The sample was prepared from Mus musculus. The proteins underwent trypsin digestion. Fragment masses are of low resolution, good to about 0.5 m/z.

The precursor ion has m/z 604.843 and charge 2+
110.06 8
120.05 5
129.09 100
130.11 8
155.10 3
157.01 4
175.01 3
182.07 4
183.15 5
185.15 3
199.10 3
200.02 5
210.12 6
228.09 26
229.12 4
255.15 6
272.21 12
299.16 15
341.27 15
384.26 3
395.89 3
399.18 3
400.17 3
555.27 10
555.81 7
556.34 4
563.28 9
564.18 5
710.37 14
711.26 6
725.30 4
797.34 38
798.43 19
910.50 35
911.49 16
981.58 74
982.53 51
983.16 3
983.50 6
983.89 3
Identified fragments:
mz,ion
175.01,y(1)
272.21,y(2)
400.17,y(3)
563.28,y(4)
710.37,y(5)
797.34,y(6)
399.18,y(6)^2
910.50,y(7)
981.58,y(8)
555.27,y(9)^2
228.09,b(2)
299.16,b(3)
255.15,y(2)-17
210.12,b(2)-18
384.26,a(4)
120.05,imm F
711.26,y(5) iso1
798.43,y(6) iso1
911.49,y(7) iso1
982.53,y(8) iso1
Proposed peptide: VKALSFYQPR (99%)
Formula: C57H89N15O14; Monoisotopic mass: 1207.6713 Da; Bonds covered: 9 of 9; Source protein: Pregnancy zone protein (Pzp, Q61838); Precursor neutral mass: 1207.671 Da; Stretches of unproven order: none